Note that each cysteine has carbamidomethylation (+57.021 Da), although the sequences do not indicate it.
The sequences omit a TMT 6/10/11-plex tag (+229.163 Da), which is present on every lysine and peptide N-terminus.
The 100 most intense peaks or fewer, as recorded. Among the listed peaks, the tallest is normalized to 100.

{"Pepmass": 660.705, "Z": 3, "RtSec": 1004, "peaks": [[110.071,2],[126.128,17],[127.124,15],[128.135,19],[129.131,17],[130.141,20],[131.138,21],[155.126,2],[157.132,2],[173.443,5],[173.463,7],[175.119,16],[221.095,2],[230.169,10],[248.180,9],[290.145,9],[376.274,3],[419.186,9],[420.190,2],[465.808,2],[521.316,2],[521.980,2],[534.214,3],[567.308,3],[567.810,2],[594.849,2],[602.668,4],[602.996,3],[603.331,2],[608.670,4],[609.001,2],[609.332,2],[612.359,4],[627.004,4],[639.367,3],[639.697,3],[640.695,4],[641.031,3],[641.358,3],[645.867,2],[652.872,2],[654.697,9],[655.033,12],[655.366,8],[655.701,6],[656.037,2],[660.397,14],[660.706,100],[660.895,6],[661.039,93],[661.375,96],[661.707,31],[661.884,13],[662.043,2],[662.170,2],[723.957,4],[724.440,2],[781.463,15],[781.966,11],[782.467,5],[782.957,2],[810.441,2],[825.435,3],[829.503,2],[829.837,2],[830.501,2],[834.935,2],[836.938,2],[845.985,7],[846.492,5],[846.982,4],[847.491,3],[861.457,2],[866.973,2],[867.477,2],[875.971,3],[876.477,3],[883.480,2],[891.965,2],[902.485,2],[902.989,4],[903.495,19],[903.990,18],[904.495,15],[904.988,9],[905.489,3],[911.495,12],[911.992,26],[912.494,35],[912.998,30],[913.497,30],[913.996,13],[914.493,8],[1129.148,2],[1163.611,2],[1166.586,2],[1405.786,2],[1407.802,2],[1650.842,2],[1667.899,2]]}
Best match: MKEIKEDEDR
Chance of being right: 0.98
PTMs: only the fixed ones; Chemical formula: C76[13C]12H149N18[15N]3O27S; Neutral mass: 1979.093 Da
Peak assignments: 660.706 -> p³⁺, 661.375 -> p³⁺ 13C2, 661.039 -> p³⁺ 13C, 661.707 -> p³⁺ 13C3, 131.138 -> reporter ion, 130.141 -> reporter ion, 128.135 -> reporter ion, 903.495 -> b(9)²⁺, 903.990 -> b(9)²⁺ 13C, 126.128 -> reporter ion, 129.131 -> reporter ion, 175.119 -> y(1), 781.463 -> b(7)²⁺, 904.495 -> b(9)²⁺ 13C2, 127.124 -> reporter ion, 655.033 -> p-NH3³⁺, 781.966 -> b(7)²⁺ 13C, 230.169 -> whole tag, 419.186 -> y(3), 290.145 -> y(2), 654.697 -> p-H2O³⁺, 655.366 -> p-NH3³⁺ 13C, 845.985 -> b(8)²⁺, 655.701 -> p-NH3³⁺ 13C2, 782.467 -> b(7)²⁺ 13C2, 846.492 -> b(8)²⁺ 13C, 723.957 -> b(6)²⁺, 534.214 -> y(4), 567.308 -> y(7)²⁺, 420.190 -> y(3) 13C, 656.037 -> p-NH3³⁺ 13C3, 567.810 -> y(7)²⁺ 13C, 829.503 -> b(3)-H2O

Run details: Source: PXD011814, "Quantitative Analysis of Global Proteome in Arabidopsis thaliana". Organism: Arabidopsis thaliana. Conditions of this sample: material: seedling. Enzyme used for proteolysis: trypsin. Acquisition: HCD on Q Exactive.